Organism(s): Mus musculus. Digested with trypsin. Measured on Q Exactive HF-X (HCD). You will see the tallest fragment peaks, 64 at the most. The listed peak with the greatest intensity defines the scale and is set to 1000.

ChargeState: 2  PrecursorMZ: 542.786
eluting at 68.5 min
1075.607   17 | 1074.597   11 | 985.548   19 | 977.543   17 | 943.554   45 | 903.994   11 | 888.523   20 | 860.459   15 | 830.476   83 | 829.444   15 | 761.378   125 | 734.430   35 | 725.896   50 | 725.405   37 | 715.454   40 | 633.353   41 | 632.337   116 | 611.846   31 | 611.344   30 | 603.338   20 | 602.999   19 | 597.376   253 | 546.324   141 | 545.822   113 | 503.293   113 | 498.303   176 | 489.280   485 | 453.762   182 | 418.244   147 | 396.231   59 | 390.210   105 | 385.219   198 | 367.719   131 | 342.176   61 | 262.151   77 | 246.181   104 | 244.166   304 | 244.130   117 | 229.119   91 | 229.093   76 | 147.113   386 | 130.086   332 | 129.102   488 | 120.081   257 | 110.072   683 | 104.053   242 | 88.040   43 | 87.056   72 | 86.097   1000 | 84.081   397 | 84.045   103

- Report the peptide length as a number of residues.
  Length: 9 residues.

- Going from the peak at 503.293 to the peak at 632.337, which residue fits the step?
  The interval measures 129.044 and matches glutamate (E), residue mass 129.043.

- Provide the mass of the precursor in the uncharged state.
  Result 1083.557 Da; calc: (m/z − 1.00728) × 2.

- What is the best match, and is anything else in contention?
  {"(pyro)-QLVEELQSR": "confident"}

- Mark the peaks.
  y2 +SR at 262.151 | y3 +Q at 390.210 | y4 +L at 503.293 | y5 +E at 632.337 | y6 +E at 761.378 | a1 at 84.045 | immonium L/I at 86.097

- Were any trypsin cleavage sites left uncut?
  None were missed.

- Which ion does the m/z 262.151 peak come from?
  The peak at m/z 262.151 belongs to y2, i.e. the last 2 residues (SR), charge 1+.

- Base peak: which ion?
  You are looking at immonium L/I at m/z 86.097, which corresponds to the immonium ion of leucine or isoleucine.

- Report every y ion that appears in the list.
  y2, y3, y4, y5 and y6.